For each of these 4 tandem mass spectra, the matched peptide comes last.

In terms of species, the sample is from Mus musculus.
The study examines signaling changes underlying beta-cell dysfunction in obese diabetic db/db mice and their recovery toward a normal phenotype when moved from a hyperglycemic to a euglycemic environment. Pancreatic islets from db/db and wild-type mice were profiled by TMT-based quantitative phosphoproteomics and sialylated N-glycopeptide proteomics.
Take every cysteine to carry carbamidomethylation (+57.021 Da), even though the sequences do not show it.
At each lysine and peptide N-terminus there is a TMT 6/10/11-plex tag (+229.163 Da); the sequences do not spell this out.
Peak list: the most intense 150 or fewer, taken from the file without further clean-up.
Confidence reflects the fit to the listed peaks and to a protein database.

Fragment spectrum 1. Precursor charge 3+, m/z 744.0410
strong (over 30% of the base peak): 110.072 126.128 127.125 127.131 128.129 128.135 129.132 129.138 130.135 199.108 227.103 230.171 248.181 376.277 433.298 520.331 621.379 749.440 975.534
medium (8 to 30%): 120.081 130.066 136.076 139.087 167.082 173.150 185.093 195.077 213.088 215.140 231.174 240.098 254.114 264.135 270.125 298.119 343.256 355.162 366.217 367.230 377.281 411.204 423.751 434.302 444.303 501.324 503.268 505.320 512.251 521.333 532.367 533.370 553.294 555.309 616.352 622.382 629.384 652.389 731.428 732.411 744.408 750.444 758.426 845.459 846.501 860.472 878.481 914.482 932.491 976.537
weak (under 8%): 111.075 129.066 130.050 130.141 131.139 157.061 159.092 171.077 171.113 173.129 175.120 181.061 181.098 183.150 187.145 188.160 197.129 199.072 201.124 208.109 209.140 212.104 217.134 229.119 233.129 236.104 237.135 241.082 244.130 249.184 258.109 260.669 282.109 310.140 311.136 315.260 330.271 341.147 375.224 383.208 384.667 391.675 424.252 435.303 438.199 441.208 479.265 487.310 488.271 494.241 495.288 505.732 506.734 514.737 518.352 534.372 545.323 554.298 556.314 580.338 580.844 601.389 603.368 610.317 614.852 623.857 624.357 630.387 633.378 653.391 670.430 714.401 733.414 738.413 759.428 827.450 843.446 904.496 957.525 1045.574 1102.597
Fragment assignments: 376.277 is y1, 505.320 is y2, 652.389 is y3, 749.440 is y4, 375.224 is y4++, 846.501 is y5, 423.751 is y5++, 343.256 is b1, 444.303 is b2, 501.324 is b3, 629.384 is b4, 758.426 is b5, 845.459 is b6, 932.491 is b7, 1045.574 is b8, 1102.597 is b9, 487.310 is y2-H2O, 731.428 is y4-H2O, 732.411 is y4-NH3, 366.217 is y4-H2O++, 827.450 is b6-H2O, 914.482 is b7-H2O, 315.260 is a1, 601.389 is a4, 904.496 is a7, 120.081 is immonium F, 230.171 is whole tag, 126.128 is reporter, 127.125 is reporter, 127.131 is reporter, 128.129 is reporter, 128.135 is reporter, 129.132 is reporter, 129.138 is reporter, 130.135 is reporter, 130.141 is reporter, 131.139 is reporter, 231.174 is whole tag iso1, 377.281 is y1 iso1, 424.252 is y5++ iso1, 630.387 is b4 iso1, 653.391 is y3 iso1, 733.414 is y4-NH3 iso1, 750.444 is y4 iso1, 759.428 is b5 iso1
Candidate: LTGQESSLGDS[Phospho]PPFEK, very strong
Calculated monoisotopic mass: 2229.0972 Da | From protein: Poly(ADP-ribose) glycohydrolase (Parg, O88622) | Protein positions: 276-291 | Neutral mass: 2229.101 Da

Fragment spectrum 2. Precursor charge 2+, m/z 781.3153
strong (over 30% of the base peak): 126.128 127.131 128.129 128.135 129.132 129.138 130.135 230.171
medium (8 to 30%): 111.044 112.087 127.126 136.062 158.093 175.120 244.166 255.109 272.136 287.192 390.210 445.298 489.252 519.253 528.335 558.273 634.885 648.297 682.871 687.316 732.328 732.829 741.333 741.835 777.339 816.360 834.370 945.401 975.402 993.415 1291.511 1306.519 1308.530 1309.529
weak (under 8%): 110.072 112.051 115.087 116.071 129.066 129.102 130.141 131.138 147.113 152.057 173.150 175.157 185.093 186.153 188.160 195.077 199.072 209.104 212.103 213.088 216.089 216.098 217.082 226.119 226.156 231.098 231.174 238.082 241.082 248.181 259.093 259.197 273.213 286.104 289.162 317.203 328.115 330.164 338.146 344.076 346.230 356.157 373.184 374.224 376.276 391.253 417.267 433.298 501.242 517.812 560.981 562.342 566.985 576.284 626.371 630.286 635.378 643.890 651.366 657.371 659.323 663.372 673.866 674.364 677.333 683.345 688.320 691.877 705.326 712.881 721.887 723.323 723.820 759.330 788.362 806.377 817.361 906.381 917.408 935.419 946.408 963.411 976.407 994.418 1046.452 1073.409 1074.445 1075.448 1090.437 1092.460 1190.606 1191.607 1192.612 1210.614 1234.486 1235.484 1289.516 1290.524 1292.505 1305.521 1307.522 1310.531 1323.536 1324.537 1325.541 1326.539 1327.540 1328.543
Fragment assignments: 175.120 is y1, 289.162 is y2, 390.210 is y3, 519.253 is y4, 648.297 is y5, 777.339 is y6, 906.381 is y7, 287.192 is b1, 374.224 is b2, 489.252 is b3, 158.093 is y1-NH3, 272.136 is y2-NH3, 373.184 is y3-NH3, 501.242 is y4-H2O, 630.286 is y5-H2O, 759.330 is y6-H2O, 975.402 is y8-H3PO4, 1090.437 is y9-H3PO4, 558.273 is b4-H3PO4, 687.316 is b5-H3PO4, 816.360 is b6-H3PO4, 945.401 is b7-H3PO4, 1074.445 is b8-H3PO4, 259.197 is a1, 346.230 is a2, 732.328 is parent-H3PO4++, 112.087 is immonium R-NH3, 230.171 is whole tag, 126.128 is reporter, 127.126 is reporter, 127.131 is reporter, 128.129 is reporter, 128.135 is reporter, 129.132 is reporter, 129.138 is reporter, 130.135 is reporter, 130.141 is reporter, 131.138 is reporter, 231.174 is whole tag iso1, 688.320 is b5-H3PO4 iso1, 732.829 is parent-H3PO4++ iso1, 817.361 is b6-H3PO4 iso1, 946.408 is b7-H3PO4 iso1, 976.407 is y8-H3PO4 iso1, 1075.448 is b8-H3PO4 iso1
Candidate: GSDS[Phospho]EEEETNR, very strong
Calculated monoisotopic mass: 1560.6144 Da | From protein: Translocation protein SEC63 homolog (Sec63, Q8VHE0) | Protein positions: 573-583 | Neutral mass: 1560.616 Da

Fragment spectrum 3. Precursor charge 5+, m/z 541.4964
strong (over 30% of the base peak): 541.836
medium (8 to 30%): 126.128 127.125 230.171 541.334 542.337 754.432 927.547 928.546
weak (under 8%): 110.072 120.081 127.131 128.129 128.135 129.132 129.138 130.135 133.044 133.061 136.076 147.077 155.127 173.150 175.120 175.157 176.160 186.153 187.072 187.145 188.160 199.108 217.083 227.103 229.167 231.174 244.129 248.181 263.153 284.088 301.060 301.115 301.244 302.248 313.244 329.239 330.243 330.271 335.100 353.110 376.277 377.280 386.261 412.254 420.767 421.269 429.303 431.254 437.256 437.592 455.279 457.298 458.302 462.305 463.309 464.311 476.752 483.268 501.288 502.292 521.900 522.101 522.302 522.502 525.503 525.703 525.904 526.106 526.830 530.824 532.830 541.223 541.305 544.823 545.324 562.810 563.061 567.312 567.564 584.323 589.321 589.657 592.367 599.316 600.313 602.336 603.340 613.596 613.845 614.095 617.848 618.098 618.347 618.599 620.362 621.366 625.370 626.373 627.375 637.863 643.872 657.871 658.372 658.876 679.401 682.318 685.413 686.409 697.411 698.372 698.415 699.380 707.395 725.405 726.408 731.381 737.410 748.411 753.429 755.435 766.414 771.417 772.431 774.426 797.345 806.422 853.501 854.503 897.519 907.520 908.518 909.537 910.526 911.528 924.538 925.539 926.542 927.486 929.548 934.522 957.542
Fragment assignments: 376.277 is y1, 420.767 is y5++, 329.239 is b1, 386.261 is b2, 501.288 is b3, 602.336 is b4, 731.381 is b5, 544.823 is b6++, 657.871 is b8++, 412.254 is y5-NH3++, 455.279 is y6-H3PO4++, 584.323 is b4-H2O, 301.244 is a1, 521.900 is parent-H3PO4^5, 230.171 is whole tag, 126.128 is reporter, 127.125 is reporter, 127.131 is reporter, 128.129 is reporter, 128.135 is reporter, 129.132 is reporter, 129.138 is reporter, 130.135 is reporter, 231.174 is whole tag iso1, 302.248 is a1 iso1, 330.243 is b1 iso1, 377.280 is y1 iso1, 421.269 is y5++ iso1, 502.292 is b3 iso1, 522.101 is parent-H3PO4^5 iso1, 522.302 is parent-H3PO4^5 iso2, 522.502 is parent-H3PO4^5 iso3, 545.324 is b6++ iso1, 603.340 is b4 iso1, 658.372 is b8++ iso1, 658.876 is b8++ iso2
Candidate: VGDTEKPEPERS[Phospho]PPNRK, very strong
Calculated monoisotopic mass: 2702.4361 Da | From protein: Splicing factor C9orf78 homolog (Q3TQI7) | Protein positions: 250-266 | Neutral mass: 2702.446 Da

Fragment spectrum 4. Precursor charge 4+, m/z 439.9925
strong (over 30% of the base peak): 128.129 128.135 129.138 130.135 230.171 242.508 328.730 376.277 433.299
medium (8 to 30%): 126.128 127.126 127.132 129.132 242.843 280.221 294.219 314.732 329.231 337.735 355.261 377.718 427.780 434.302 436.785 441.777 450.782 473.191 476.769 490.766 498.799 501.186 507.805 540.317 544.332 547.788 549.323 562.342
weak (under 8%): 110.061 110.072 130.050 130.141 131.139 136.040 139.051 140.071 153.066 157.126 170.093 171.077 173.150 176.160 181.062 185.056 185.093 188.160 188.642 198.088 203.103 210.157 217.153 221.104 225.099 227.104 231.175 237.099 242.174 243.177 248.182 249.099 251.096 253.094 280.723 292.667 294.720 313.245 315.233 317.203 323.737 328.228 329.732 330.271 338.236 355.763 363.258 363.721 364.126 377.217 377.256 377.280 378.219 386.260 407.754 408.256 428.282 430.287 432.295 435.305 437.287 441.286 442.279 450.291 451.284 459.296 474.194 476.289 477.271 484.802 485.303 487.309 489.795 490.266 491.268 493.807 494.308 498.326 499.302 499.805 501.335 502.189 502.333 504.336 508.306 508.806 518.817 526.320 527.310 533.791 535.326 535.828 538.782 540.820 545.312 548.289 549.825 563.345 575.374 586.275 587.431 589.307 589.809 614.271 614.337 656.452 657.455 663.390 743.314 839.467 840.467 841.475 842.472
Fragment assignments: 376.277 is y1, 188.642 is y1++, 433.299 is y2, 217.153 is y2++, 562.342 is y3, 663.390 is y4, 587.431 is b1, 294.219 is b1++, 377.718 is b2++, 490.766 is b4++, 547.788 is b5++, 544.332 is y3-H2O, 545.312 is y3-NH3, 656.452 is b2-H3PO4, 328.730 is b2-H3PO4++, 377.256 is b3-H3PO4++, 441.777 is b4-H3PO4++, 498.799 is b5-H3PO4++, 538.782 is b5-H2O++, 549.323 is b6-H3PO4++, 589.307 is b6-H2O++, 227.104 is int(PE), 230.171 is whole tag, 126.128 is reporter, 127.126 is reporter, 127.132 is reporter, 128.129 is reporter, 128.135 is reporter, 129.132 is reporter, 129.138 is reporter, 130.135 is reporter, 130.141 is reporter, 131.139 is reporter, 231.175 is whole tag iso1, 294.720 is b1++ iso1, 329.231 is b2-H3PO4++ iso1, 329.732 is b2-H3PO4++ iso2, 377.280 is y1 iso1, 378.219 is b2++ iso1, 434.302 is y2 iso1, 435.305 is y2 iso2, 442.279 is b4-H3PO4++ iso1, 491.268 is b4++ iso1, 499.302 is b5-H3PO4++ iso1, 499.805 is b5-H3PO4++ iso2, 548.289 is b5++ iso1, 549.825 is b6-H3PO4++ iso1, 563.345 is y3 iso1, 589.809 is b6-H2O++ iso1, 657.455 is b2-H3PO4 iso1
Candidate: KS[Phospho]PENTEGK, very strong
Calculated monoisotopic mass: 1755.9377 Da | From protein: High mobility group nucleosome-binding domain-containing protein 3 (Hmgn3, Q9DCB1) | Protein positions: 5-13 | Neutral mass: 1755.941 Da